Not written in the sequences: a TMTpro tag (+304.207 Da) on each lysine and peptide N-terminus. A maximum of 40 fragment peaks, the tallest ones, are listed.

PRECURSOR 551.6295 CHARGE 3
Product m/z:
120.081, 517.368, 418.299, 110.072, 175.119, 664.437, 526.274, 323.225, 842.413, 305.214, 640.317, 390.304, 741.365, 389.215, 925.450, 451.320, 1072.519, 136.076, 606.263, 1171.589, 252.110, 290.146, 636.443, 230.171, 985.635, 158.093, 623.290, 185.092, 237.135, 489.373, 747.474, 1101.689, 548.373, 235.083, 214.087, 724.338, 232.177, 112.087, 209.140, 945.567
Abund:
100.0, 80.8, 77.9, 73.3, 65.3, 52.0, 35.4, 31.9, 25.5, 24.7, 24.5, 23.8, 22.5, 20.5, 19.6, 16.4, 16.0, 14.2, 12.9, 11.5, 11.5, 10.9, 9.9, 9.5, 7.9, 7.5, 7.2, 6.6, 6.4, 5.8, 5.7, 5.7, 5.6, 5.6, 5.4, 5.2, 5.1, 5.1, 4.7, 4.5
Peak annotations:
y1 +R 175.12
y2 +D 290.15
y3 +V 389.22
y4 +H 526.27
y5 +N 640.32
y6 +T 741.37
y7 +T 842.41
b1 +I 418.30
b2 +V 517.37
b3 +F 664.44
y1-NH3 158.09
y5-NH3 623.29
y6-NH3 724.34
y8-CH4SO 925.45
y9-CH4SO 1072.52
y10-CH4SO 1171.59
b4-CH4SO 747.47
a1 390.30
a2 489.37
a3 636.44
internal-HV-CO 209.14
internal-HV 237.14
internal-NH 252.11
Imm-H 110.07
Imm-R-NH3 112.09
Imm-F 120.08
tag ion 305.21
Possible identities: {"IVFM[+15.9949]TTNHVDR": "99%"}
Formula: C66[13C]7H118N18[15N]2O21S; Precursor mass error: -0.6 ppm; Backbone bonds with an ion: 10 of 10; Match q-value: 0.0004; Protein match: Mitochondrial chaperone BCS1 (BCS1L, Q9Y276); Location: 326-336; Protein's organism: Homo sapiens; Residues whose order the peaks leave open: none

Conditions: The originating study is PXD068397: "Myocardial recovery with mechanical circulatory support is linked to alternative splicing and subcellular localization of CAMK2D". Source organism: Homo sapiens. Digest: trypsin. The data come from Q Exactive HF-X. These are deconvoluted peaks, so an ion of higher charge, the precursor included, can appear at its 1+ m/z.